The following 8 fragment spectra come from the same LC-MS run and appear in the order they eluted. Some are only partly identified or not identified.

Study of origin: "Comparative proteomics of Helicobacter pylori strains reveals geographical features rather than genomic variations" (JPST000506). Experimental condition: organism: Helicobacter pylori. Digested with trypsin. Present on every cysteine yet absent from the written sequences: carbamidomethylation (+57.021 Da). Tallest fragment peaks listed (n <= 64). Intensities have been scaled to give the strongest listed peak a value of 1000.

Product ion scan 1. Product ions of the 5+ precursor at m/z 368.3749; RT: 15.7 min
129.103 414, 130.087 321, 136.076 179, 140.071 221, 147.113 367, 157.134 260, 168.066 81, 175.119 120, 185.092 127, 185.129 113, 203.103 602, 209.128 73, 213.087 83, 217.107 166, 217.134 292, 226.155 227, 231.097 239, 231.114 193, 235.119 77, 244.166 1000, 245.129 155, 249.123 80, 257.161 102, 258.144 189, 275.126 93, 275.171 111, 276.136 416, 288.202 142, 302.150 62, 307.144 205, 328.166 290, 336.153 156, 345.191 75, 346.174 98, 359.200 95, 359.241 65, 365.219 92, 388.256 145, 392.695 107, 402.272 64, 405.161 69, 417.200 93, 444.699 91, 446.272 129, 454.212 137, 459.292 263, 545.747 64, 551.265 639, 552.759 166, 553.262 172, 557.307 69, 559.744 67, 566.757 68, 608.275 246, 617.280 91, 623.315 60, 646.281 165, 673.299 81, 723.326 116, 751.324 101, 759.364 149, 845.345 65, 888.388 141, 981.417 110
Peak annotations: 147.113 y1, 244.166 y2, 623.315 y5, 231.097 b2, 981.417 b9, 559.744 b10++, 608.275 b11++, 129.103 y1-H2O, 130.087 y1-NH3, 226.155 y2-H2O, 213.087 b2-H2O, 673.299 b12-NH3++, 723.326 b13-H2O++, 203.103 a2, 328.166 PFT-H2O internal, 346.174 PFT internal, 417.200 HAAH internal, 136.076 imm. Y
Rank 1: TENGYHAAHHPFTMPK, 0.90
Bonds covered: 6 of 15
Species: Helicobacter pylori
Precursor neutral mass: 1836.838 Da
Order not shown by the fragments: T1-E2, N3-H9, F12-M14

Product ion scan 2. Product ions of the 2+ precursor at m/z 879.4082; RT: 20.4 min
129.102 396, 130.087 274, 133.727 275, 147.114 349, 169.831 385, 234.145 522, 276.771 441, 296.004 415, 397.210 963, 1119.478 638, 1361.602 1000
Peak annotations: 147.114 y1, 234.145 y2, 397.210 y3, 1119.478 b10, 1361.602 b12, 129.102 y1-H2O, 130.087 y1-NH3
Rank 1: RNGDYQQAGEIEYSK, 0.90
Bonds covered: 4 of 14
Species: Helicobacter pylori
Precursor neutral mass: 1756.802 Da
Order not shown by the fragments: R1-E10, I11-E12

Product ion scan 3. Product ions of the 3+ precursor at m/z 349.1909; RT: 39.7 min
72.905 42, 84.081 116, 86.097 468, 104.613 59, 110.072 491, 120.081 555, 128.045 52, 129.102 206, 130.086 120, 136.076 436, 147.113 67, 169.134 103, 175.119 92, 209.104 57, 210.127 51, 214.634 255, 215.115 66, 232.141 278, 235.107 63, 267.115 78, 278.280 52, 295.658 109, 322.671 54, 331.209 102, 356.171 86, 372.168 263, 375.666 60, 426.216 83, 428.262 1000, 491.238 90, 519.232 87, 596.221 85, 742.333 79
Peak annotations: 175.119 y1, 232.141 y2, 331.209 y3, 428.262 y4, 214.634 y4++, 235.107 b2, 372.168 b3, 519.232 b4, 215.115 y2-NH3, 491.238 a4, 209.104 AH internal, 356.171 AHF internal, 110.072 imm. H, 120.081 imm. F, 136.076 imm. Y
Rank 1: YAHFVPVGR, 0.99
Bonds covered: 7 of 8
Precursor neutral mass: 1044.551 Da
Order not shown by the fragments: Y1-A2

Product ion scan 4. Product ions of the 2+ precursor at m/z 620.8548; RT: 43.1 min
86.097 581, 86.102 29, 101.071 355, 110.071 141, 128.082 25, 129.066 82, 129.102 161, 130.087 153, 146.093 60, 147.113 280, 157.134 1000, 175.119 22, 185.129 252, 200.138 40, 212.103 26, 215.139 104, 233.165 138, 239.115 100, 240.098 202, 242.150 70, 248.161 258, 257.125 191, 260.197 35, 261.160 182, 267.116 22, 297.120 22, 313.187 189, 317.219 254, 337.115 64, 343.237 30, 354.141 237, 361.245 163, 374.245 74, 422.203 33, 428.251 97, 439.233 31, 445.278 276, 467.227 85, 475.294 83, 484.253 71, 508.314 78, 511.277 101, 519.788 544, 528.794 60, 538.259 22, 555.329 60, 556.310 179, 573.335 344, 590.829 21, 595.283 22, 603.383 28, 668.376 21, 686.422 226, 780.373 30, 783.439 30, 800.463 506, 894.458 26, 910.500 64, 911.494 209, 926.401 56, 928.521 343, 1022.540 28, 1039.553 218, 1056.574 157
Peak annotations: 147.113 y1, 260.197 y2, 317.219 y3, 445.278 y4, 573.335 y5, 686.422 y6, 800.463 y7, 928.521 y8, 1056.574 y9, 528.794 y9++, 185.129 b2, 313.187 b3, 668.376 b6, 129.102 y1-H2O, 130.087 y1-NH3, 428.251 y4-NH3, 556.310 y5-NH3, 783.439 y7-NH3, 911.494 y8-NH3, 1039.553 y9-NH3, 538.259 b5-NH3, 157.134 a2, 242.150 IQ internal, 257.125 QQ internal, 484.253 IQQN internal, 86.097 imm. L/I, 101.071 imm. Q
Rank 1: AIQQNLQQGLK, 0.99
Bonds covered: 9 of 10
Precursor neutral mass: 1239.695 Da
Order not shown by the fragments: A1-I2

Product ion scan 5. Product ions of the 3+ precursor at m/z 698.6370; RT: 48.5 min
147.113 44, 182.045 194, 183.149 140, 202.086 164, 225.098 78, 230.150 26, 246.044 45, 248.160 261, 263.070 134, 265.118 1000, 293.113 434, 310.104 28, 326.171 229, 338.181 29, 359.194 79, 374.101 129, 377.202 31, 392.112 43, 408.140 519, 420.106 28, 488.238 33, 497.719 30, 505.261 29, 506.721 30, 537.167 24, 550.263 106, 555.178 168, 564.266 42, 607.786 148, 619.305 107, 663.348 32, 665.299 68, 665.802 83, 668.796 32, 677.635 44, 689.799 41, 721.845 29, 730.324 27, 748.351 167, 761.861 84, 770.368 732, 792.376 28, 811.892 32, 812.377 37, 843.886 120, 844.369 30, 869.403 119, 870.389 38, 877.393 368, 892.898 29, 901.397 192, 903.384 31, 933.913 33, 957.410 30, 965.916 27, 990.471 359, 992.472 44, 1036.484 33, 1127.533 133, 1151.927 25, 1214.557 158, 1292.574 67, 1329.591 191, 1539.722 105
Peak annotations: 147.113 y1, 248.160 y2, 377.202 y3, 505.261 y4, 619.305 y5, 748.351 y6, 877.393 y7, 990.471 y8, 1127.533 y9, 564.266 y9++, 1214.557 y10, 607.786 y10++, 1329.591 y11, 665.299 y11++, 721.845 y12++, 1539.722 y13, 770.368 y13++, 843.886 y14++, 901.397 y15++, 965.916 y16++, 293.113 b2, 408.140 b3, 555.178 b4, 230.150 y2-H2O, 359.194 y3-H2O, 488.238 y4-NH3, 761.861 y13-NH3++, 869.403 y15-CH4SO++, 957.410 y16-NH3++, 537.167 b4-H2O, 265.118 a2, 225.098 SH internal, 263.070 DM(ox) internal, 326.171 PID internal, 338.181 SHL internal, 374.101 EDM(ox)-H2O internal, 392.112 EDM(ox) internal, 550.263 PIDSH internal, 663.348 PIDSHL internal, 665.802 y11++ isotope
Rank 1: YEDM(ox)PIDSHLEENQETK, 0.99
Bonds covered: 16 of 16
Species: Helicobacter pylori
Precursor neutral mass: 2092.889 Da
Order not shown by the fragments: none

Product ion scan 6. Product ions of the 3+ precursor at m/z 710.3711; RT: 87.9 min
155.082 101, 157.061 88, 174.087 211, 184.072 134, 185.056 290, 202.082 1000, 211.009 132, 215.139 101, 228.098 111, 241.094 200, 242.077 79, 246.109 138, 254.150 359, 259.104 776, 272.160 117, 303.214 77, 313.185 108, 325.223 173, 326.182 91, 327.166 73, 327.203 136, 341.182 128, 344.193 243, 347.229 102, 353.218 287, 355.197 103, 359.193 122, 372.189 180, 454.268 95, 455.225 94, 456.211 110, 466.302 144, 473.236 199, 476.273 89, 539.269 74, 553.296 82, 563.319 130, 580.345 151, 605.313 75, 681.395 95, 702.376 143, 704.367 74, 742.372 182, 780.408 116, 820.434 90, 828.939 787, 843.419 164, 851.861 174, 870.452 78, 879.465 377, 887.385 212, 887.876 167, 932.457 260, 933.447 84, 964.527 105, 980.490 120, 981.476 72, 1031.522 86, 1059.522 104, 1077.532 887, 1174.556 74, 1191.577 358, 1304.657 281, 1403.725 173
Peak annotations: 347.229 y3, 476.273 y4, 605.313 y5, 742.372 y6, 843.419 y7, 980.490 y8, 1077.532 y9, 539.269 y9++, 1191.577 y10, 1304.657 y11, 1403.725 y12, 702.376 y12++, 780.408 y14++, 828.939 y15++, 879.465 y16++, 964.527 y18++, 202.082 b2, 259.104 b3, 372.189 b4, 473.236 b5, 1059.522 y9-H2O, 1174.556 y10-NH3, 820.434 y15-NH3++, 870.452 y16-H2O++, 184.072 b2-H2O, 185.056 b2-NH3, 241.094 b3-H2O, 242.077 b3-NH3, 455.225 b5-H2O, 456.211 b5-NH3, 174.087 a2, 344.193 a4, 704.367 prec-H2O+++, 155.082 PG internal, 215.139 IT internal, 254.150 PGV internal, 272.160 GIT internal, 327.203 VLN internal, 353.218 PGVV internal, 355.197 TPGV internal, 359.193 SGIT internal, 466.302 PGVVL internal, 580.345 PGVVLN internal
Rank 1: NSGITPGVVLNPHTHEESIK, 0.50; alternatively NSGITPGVVLNPHTHEESLK, 0.50
I/L variants: identical fragment masses.
Precursor neutral mass: 2128.091 Da

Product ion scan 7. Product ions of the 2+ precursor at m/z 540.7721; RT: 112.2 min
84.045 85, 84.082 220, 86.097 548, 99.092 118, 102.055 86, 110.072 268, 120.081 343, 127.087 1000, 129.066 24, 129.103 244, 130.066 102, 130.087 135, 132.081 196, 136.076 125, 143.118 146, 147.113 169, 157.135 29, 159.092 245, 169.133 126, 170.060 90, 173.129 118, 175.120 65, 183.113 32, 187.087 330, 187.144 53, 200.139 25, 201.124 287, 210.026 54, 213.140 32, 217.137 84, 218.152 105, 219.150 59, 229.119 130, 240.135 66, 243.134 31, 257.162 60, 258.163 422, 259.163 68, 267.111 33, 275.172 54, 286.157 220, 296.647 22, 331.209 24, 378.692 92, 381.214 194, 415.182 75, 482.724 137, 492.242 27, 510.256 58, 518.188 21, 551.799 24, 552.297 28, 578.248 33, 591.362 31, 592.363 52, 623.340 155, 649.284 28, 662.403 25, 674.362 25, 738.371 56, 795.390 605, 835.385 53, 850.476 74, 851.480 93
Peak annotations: 147.113 y1, 218.152 y2, 381.214 y3, 510.256 y4, 623.340 y5, 738.371 y6, 795.390 y7, 286.157 b2, 129.103 y1-H2O, 130.087 y1-NH3, 200.139 y2-H2O, 201.124 y2-NH3, 492.242 y4-H2O, 482.724 y8-NH3++, 258.163 a2, 229.119 DI internal, 243.134 IE internal, 415.182 GDIE internal, 84.045 imm. E-H2O, 84.082 imm. K-NH3, 86.097 imm. L/I, 102.055 imm. E, 136.076 imm. Y, 159.092 imm. W
Rank 1: VWGDIEYAK, 0.99
Bonds covered: 7 of 8
Precursor neutral mass: 1079.530 Da
Order not shown by the fragments: V1-W2

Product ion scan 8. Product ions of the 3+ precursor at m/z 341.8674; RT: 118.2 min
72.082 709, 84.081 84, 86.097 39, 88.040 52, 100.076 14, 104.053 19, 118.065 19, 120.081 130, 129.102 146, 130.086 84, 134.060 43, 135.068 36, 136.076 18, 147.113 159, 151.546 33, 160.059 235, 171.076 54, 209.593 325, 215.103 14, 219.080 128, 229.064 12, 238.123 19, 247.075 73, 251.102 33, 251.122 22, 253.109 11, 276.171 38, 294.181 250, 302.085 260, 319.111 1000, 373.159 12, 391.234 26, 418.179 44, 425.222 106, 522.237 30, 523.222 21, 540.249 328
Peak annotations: 147.113 y1, 294.181 y2, 391.234 y3, 129.102 y1-H2O, 130.086 y1-NH3, 276.171 y2-H2O, 88.040 a1, 251.102 a2, 84.081 imm. K-NH3, 86.097 imm. L/I, 120.081 imm. F, 136.076 imm. Y
Rank 1: DYILKPFK, 0.90
Bonds covered: 3 of 7
Precursor neutral mass: 1022.580 Da
Order not shown by the fragments: D1-K5